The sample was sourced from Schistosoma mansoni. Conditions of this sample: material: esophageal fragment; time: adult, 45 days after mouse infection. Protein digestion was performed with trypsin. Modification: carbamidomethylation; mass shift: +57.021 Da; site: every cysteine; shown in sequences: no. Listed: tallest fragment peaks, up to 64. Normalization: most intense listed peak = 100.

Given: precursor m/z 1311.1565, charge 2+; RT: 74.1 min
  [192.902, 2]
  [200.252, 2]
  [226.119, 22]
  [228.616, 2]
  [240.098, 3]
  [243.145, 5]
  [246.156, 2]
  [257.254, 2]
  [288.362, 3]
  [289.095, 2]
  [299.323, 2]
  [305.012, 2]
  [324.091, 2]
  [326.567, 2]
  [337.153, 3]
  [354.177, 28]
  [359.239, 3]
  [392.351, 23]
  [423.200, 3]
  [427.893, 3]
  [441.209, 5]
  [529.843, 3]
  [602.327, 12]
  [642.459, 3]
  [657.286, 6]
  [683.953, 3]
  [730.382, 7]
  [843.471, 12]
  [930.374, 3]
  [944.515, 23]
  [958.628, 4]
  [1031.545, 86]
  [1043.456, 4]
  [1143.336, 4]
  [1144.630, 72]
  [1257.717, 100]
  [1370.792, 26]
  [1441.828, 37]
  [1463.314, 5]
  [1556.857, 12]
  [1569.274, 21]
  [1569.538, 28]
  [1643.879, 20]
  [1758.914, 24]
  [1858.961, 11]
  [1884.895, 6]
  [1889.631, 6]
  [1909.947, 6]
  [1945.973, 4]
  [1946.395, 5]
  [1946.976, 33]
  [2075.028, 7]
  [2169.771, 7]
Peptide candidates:
- SSFPQQSTDSDAILLSTLQNEIAR: very strong, 99%
Modified residues: none
Molecular formula: C111H181N31O42
Theoretical neutral mass: 2620.2980 Da
Intensity explained: 74%
Backbone bonds with an ion: 16 of 23
Protein match: TMF_TATA_bd domain-containing protein (A0A3Q0KU06)
Position in protein: 417-440
Order taken from the database: S1-Q5, S7-T8, N20-E21, A23-R24
Fragment assignments:
226.12	PQ internal
246.16	y2
354.18	PQQ internal
359.24	y3
441.21	PQQS internal
602.33	y5
657.29	PQQSTD internal
730.38	y6
843.47	y7
944.52	y8
1031.55	y9
1144.63	y10
1257.72	y11
1370.79	y12
1441.83	y13
1556.86	y14
1643.88	y15
1758.91	y16
1946.98	y18
2075.03	y19